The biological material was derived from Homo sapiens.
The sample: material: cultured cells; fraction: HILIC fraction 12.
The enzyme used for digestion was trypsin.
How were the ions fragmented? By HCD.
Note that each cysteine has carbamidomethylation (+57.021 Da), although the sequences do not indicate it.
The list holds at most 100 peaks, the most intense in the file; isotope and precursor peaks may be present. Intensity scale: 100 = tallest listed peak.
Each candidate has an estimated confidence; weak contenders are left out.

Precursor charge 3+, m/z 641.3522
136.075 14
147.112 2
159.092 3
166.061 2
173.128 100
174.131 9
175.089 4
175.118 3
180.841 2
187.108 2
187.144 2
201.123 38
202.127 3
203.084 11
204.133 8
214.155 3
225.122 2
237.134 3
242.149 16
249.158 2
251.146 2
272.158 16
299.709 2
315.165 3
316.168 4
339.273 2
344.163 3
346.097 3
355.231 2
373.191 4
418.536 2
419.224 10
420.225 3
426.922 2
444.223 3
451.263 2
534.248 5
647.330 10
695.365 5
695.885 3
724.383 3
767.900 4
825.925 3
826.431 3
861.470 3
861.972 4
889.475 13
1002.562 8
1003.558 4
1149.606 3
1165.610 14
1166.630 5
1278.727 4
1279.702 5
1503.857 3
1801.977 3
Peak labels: 136.08: Imm-Y; 147.11: y(1); 173.13: a(2); 174.13: a(2) isotope; 175.09: internal AM-CO; 187.11: y(2)-NH3; 201.12: b(2); 202.13: b(2) isotope; 203.08: internal AM; 204.13: y(2); 214.16: internal LQ-CO; 242.15: internal LQ; 272.16: b(3); 315.17: y(3)-NH3; 316.17: internal LAM; 355.23: internal LQL; 373.19: internal MLQ; 419.22: y(4); 420.23: y(4) isotope; 444.22: internal AMLQ; 534.25: y(5); 647.33: y(6); 695.37: y(12)-NH3++; 861.47: y(15)++; 861.97: y(15)++ isotope; 889.48: y(8); 1002.56: y(9); 1003.56: y(9) isotope; 1165.61: y(10); 1278.73: y(11)
Possible identities:
- SLAMLQLYINKLDSQGK (99%)
PTMs: none; Chemical formula: C85H144N22O26S; Monoisotopic mass: 1921.0343 Da; Mass error: +0.3 ppm; Cleavages seen: 11 of 16; Source protein: Glomulin (GLMN, Q92990); Position in protein: 384-400; Organism: Homo sapiens